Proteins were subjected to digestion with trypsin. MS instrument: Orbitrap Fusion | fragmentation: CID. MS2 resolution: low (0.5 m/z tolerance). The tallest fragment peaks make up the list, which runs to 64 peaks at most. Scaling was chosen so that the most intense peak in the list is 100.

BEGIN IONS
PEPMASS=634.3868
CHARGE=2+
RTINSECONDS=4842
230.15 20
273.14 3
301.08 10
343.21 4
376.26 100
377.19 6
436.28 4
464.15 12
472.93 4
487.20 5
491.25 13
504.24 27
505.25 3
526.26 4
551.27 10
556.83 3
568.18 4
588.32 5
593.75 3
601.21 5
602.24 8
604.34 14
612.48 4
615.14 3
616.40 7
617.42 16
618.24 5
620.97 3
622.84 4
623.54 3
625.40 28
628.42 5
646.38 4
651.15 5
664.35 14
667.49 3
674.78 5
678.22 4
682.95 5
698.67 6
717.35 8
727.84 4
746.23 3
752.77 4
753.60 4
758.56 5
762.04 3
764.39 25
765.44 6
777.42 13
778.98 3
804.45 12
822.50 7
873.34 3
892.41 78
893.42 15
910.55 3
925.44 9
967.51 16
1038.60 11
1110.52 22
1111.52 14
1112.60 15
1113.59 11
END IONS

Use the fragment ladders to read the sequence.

Precursor (2+) at m/z 634.3868: neutral mass 1266.759 Da.

The y series is read from the C-terminus and starts from water plus a proton (19.018):
y1 376.26: +357.24 = K(+229.16)
y2 491.25: +114.99 = D
y3 604.34: +113.09 = L/I
y4 717.35: +113.01 = L/I
y5 804.45: +87.10 = S
y6 967.51: +163.06 = Y
Taking the last y ion from MH+ leaves 300.26 = A with the terminal +229.16

b ions in order from the N-terminus, measured from a proton (1.007):
b1 301.08: +300.07 = A with the terminal +229.16
b2 464.15: +163.07 = Y
b3 551.27: +87.12 = S
b4 664.35: +113.08 = L/I
b5 777.42: +113.07 = L/I
b6 892.41: +114.99 = D
What remains between the final b ion and the whole peptide (MH+, less water)? 357.35 = K(+229.16)

The matched peptide is [+229.1629]-AYSLLDK[+229.1629], calculated mass 1266.759 Da. Telling L from I takes more than these masses.

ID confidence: very strong
Fragment matches: y1 376.26; y2 491.25; y3 604.34; y4 717.35; y5 804.45; y6 967.51; b1 301.08; b2 464.15; b3 551.27; b4 664.35; b5 777.42; b6 892.41; b4-H2O 646.38; a1 273.14; a2 436.28; prec-H2O^2 625.40; y1 M+1 377.19; b6 M+1 893.42